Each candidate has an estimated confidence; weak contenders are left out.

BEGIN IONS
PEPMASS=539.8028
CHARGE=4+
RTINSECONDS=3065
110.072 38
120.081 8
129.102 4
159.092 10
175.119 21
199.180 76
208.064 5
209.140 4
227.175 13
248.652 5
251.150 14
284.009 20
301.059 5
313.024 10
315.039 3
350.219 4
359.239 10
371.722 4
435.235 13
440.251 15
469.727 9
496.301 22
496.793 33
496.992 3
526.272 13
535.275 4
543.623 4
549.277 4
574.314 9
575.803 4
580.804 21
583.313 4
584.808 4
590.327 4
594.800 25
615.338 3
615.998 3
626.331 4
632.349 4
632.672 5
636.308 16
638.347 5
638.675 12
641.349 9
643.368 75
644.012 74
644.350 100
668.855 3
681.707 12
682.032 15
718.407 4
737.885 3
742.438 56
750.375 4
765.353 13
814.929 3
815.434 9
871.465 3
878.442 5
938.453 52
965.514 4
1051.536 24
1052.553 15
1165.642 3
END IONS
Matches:
* LISTLHRPMDLHVFHALR (confidence 99%)
Mods: none
Chemical formula: C98H158N30O23S
Precursor error: -0.7 ppm
Intensity explained: 61%
Cleavages seen: 11 of 17
Protein's organism: Homo sapiens
Order not shown by the fragments: S3-T4, H6-D10, A16-L17
Marked peaks: 110.07 is Imm-H; 120.08 is Imm-F; 175.12 is y1; 199.18 is a2; 227.18 is b2; 248.65 is y4++; 251.15 is int(LH); 350.22 is int(LHV); 359.24 is y3; 371.72 is y6++; 440.25 is y7++; 496.30 is y4; 496.79 is y8++; 543.62 is y13+++; 643.37 is y5; 644.01 is y16+++; 644.35 is y16+++ isotope; 681.71 is y17+++; 737.89 is y12-NH3++; 742.44 is y6; 814.93 is y13++; 871.47 is y14++; 965.51 is y16++

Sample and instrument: Taxon: Homo sapiens. MS/MS fragmentation: HCD.